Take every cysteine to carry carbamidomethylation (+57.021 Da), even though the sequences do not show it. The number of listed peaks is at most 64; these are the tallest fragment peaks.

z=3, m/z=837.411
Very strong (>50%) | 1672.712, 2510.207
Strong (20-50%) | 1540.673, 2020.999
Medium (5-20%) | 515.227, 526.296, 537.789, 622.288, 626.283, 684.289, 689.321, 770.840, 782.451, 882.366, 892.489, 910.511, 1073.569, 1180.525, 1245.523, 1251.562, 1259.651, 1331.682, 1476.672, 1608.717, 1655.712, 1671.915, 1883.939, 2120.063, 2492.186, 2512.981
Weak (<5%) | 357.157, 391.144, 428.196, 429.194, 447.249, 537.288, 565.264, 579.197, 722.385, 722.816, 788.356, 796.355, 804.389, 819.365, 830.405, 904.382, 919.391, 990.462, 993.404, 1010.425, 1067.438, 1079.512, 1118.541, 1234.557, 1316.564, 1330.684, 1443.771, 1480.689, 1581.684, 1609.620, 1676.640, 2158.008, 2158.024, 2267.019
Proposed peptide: TSSDVHGGYYLAWYQQKPGGAPK (99%)
Monoisotopic mass: 2509.2026 Da
Intensity explained: 49%
Measured neutral mass: 2509.211 Da
Interpreted peaks:
391.144	b4
447.249	y9-NH3^2
526.296	y6
537.288	y10^2
537.789	y10^2 isotope
626.283	b12^2
684.289	b7
722.385	y13^2
782.451	y8
904.382	b9
910.511	y9
1067.438	b10
1073.569	y10
1180.525	b11
1251.562	b12
1259.651	y11
1330.684	y12
1443.771	y13
1883.939	y17
2020.999	y18
2120.063	y19
2267.019	b21
2510.207	parent
Probable second peptide in the scan: MPQASFQEMGGM(+15.99)VDK, charge 2, m/z 836.36; its peaks: b3 357.157, b4 428.196, b5 515.227, y5 565.264, y6 622.288, y8 882.366, b8 919.391, y9 1010.425, y14 1540.673

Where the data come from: Proteins were cut into peptides with trypsin. Instrument: timsTOF Pro.